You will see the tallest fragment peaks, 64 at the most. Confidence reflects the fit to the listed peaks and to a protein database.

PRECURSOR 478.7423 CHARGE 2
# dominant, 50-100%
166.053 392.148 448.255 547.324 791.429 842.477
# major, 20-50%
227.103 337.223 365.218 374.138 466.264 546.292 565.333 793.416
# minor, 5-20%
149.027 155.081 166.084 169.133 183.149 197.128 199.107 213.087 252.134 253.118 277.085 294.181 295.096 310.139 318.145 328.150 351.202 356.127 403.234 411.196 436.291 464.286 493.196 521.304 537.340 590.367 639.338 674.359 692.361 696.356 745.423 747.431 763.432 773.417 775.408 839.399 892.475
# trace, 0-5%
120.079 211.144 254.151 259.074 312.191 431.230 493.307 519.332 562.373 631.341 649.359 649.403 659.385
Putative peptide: VPGPLTPEM(ox) (firm)
Formula: C42H69N9O14S | Theoretical neutral mass: 955.4685 Da | Error: +1.6 ppm | Backbone bonds with an ion: 7 of 8 | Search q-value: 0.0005 | Protein match: tRNA endonuclease ANKZF1 (ANKZF1, Q9H8Y5) | Taxon: Homo sapiens
Fragment assignments: y1 = 166.053 | y3 = 392.148 | b6-H2O = 547.324 | b8 = 791.429 | PGPL internal = 365.218 | b6 = 565.333 | y3-H2O = 374.138 | PGPLT internal = 466.264 | PE internal = 227.103 | y2-H2O = 277.085 | y3-CH4SO = 328.150 | b5 = 464.286 | a8 = 763.432 | a5 = 436.291 | y4 = 493.196 | b8-H2O = 773.417 | y8-H2O = 839.399 | TP internal = 199.107 | a6 = 537.340 | PLT-H2O internal = 294.181 | b2 = 197.128 | a2 = 169.133 | y6-CH4SO = 639.338 | y2 = 295.096 | PG internal = 155.081 | y7-CH4SO = 696.356 | b4 = 351.202 | PGP internal = 252.134 | PL-CO internal = 183.149 | PL internal = 211.144 | PLT internal = 312.191 | b3 = 254.151

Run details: Sample: Homo sapiens. Data were acquired on peptides that had not been treated with a protease. Instrument = Q Exactive.